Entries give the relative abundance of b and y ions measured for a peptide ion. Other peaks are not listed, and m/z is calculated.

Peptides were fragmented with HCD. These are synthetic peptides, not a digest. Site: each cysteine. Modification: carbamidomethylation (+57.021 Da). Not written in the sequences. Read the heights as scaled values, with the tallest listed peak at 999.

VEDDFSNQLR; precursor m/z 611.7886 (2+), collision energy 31
(175.119,140) "y1" / (229.118,450) "b2" / (288.203,80) "y2" / (344.145,80) "b3" / (382.706,20) "y6++" / (416.262,50) "y3" / (459.172,80) "b4" / (530.305,140) "y4" / (606.241,10) "b5" / (617.337,480) "y5"
(764.405,320) "y6" / (879.432,260) "y7" / (994.459,999) "y8" / (1123.501,270) "y9"

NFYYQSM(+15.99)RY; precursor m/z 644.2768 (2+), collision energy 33
(182.081,18) "y1" / (262.119,754) "b2" / (338.182,105) "y2" / (425.182,824) "b3" / (432.189,35) "y6++" / (485.218,88) "y3" / (572.250,526) "y4" / (700.308,666) "y5" / (863.372,999) "y6" / (1026.435,683) "y7"

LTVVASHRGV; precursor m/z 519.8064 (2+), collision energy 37
(215.139,280) "b2" / (278.154,30) "y5++" / (313.672,100) "y6++" / (314.207,40) "b3" / (331.209,60) "y3" / (363.206,150) "y7++" / (412.741,70) "y8++" / (463.264,50) "y9++" / (468.268,120) "y4" / (555.300,370) "y5"
(626.337,999) "y6" / (725.405,759) "y7" / (824.474,350) "y8" / (925.521,90) "y9"

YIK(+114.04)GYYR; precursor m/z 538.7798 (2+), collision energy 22
(175.119,90) "y1" / (277.155,330) "b2" / (338.182,50) "y2" / (400.706,460) "y5++" / (457.248,180) "y6++" / (501.246,30) "y3" / (519.293,390) "b3" / (558.267,769) "y4" / (739.377,30) "b5" / (800.405,999) "y5"
(902.441,50) "b6"

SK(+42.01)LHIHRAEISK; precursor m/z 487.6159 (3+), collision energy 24
(147.113,190) "y1" / (234.145,60) "y2" / (258.145,290) "b2" / (347.229,40) "y3" / (352.208,70) "y6++" / (371.229,60) "b3" / (420.738,140) "y7++" / (477.280,170) "y8++" / (508.288,60) "b4" / (545.809,430) "y9++"
(547.309,20) "y5" / (557.809,190) "b9++" / (602.352,999) "y10++" / (614.352,220) "b10++" / (621.372,70) "b5" / (657.867,380) "b11++" / (687.404,60) "y11++" / (840.469,20) "y7" / (953.553,20) "y8"